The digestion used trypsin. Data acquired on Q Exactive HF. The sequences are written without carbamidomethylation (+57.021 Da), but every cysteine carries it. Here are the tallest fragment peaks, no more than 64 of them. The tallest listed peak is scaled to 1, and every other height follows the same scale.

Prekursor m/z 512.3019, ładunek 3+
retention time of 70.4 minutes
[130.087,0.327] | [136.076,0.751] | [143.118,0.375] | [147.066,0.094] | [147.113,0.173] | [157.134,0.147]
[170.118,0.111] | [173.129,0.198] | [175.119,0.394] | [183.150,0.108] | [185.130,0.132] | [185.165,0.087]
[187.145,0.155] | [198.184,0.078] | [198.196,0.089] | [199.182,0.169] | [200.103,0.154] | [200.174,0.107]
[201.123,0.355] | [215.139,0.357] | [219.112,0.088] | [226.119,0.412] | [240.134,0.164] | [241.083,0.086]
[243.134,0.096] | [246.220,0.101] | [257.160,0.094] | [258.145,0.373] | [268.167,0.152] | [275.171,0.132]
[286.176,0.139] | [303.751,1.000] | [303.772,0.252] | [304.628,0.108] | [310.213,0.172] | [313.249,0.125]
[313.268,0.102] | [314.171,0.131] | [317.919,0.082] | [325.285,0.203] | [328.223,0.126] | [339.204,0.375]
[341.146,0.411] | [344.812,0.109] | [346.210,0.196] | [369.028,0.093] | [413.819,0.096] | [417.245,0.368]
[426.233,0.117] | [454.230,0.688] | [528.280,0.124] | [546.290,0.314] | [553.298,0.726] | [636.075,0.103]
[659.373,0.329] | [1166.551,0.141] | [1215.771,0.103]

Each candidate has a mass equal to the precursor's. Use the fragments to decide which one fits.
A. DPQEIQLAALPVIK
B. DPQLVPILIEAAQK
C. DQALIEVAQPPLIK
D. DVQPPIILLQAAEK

Result: B, DPQLVPILIEAAQK.

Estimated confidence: 99%
Interpreted peaks: y1 = 147.113, y2 = 275.171, y3 = 346.210, y4 = 417.245, y5 = 546.290, y6 = 659.373, b3 = 341.146, b4 = 454.230, b5 = 553.298, y1-NH3 = 130.087, y2-H2O = 257.160, y2-NH3 = 258.145, y5-H2O = 528.280, a4 = 426.233, internal LVP = 310.213, internal IEA = 314.171, internal PQL = 339.204